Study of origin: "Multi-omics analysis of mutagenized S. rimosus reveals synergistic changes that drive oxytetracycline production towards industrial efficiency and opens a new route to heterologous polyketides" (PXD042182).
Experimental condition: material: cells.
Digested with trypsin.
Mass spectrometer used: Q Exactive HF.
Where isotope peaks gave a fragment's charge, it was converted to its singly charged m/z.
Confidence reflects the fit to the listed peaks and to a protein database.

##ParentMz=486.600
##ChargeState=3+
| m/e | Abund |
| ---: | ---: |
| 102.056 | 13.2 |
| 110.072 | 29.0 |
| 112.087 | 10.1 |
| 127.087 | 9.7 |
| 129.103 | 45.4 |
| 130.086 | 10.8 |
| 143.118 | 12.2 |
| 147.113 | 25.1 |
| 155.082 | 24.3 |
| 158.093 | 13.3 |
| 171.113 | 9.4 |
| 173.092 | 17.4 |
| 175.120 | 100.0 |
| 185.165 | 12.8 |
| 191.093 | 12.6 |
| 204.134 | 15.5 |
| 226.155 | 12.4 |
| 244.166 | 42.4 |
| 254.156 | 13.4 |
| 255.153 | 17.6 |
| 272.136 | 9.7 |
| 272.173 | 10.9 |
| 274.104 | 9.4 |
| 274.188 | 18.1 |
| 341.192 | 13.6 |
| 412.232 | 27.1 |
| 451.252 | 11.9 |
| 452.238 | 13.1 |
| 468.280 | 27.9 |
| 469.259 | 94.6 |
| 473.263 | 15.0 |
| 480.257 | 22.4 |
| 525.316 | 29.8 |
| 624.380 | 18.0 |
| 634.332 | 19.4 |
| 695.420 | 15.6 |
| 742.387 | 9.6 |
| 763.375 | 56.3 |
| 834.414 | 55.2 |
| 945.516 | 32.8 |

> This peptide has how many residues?
Peptide length = 14 residues.

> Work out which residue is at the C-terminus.
Lysine, written K.

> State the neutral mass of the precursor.
The expression (m/z − 1.00728) × 3 evaluates to 1456.778 Da.

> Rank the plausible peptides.
#1 PRPEPGEAVLAGHK (very high, 99%)

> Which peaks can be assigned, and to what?
imm(E) = 102.056, imm(H) = 110.072, imm(R-NH3) = 112.087, y1-H2O = 129.103, y1-NH3 = 130.086, y1 = 147.113, y3 = 341.192, y4 = 412.232, b4 = 480.257, y5 = 525.316, y6 = 624.380, b6 = 634.332, y7 = 695.420, b7 = 763.375, b8 = 834.414

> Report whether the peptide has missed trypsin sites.
The peptide contains none.